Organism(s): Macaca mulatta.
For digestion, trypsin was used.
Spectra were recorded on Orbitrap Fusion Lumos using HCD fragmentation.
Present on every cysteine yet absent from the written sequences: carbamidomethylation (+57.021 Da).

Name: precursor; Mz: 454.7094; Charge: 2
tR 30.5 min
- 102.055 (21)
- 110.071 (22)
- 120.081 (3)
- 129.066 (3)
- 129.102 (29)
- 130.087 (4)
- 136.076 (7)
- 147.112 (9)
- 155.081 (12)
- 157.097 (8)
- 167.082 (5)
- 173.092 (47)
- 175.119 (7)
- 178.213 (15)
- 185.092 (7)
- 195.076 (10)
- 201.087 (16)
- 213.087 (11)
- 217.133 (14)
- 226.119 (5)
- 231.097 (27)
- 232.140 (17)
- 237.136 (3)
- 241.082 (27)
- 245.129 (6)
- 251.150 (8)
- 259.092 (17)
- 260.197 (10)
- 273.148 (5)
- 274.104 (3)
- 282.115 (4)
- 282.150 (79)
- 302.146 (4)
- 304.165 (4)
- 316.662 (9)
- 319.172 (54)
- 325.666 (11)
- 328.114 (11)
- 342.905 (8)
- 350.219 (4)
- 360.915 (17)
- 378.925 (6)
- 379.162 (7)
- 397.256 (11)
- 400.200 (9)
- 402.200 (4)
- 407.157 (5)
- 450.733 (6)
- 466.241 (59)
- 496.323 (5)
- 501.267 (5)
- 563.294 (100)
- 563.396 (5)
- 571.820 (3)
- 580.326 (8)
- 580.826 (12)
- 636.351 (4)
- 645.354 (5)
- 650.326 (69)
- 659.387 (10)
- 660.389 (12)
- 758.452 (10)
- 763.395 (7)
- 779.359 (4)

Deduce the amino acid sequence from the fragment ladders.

The precursor sits at m/z 454.7094 with charge 2+, so the neutral mass is 907.404 Da.

y series read C-terminus first; origin at water plus a proton (19.018):
y1 175.119: +156.101 = R
y2 232.140: +57.021 = G
y3 319.172: +87.032 = S
y4 466.241: +147.069 = F
y5 563.294: +97.053 = P
y6 650.326: +87.032 = S
From the last y ion to the whole peptide (MH+): 258.09 = a mass that would fit E + E

The steps fix <gap 258.09>SPFSGR, where a mass stands for residues that they leave open.

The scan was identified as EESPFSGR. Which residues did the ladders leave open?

- EE: calculated 258.085, observed 258.09
Calculated mass 907.404 Da; observed 907.404 Da.

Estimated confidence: 99%
Fragment matches: a1 = 102.055; F immonium = 120.081; internal SP-CO = 157.097; internal SP-H2O = 167.082; y1 = 175.119; internal SP = 185.092; internal PF-CO = 217.133; a2 = 231.097; y2 = 232.140; b2-H2O = 241.082; internal PF = 245.129; b2 = 259.092; y5-H2O++ = 273.148; y5++ = 282.150; y3-NH3 = 302.146; y6-H2O++ = 316.662; y3 = 319.172; y6++ = 325.666; b3-H2O = 328.114; y4 = 466.241; y5 = 563.294; y6 = 650.326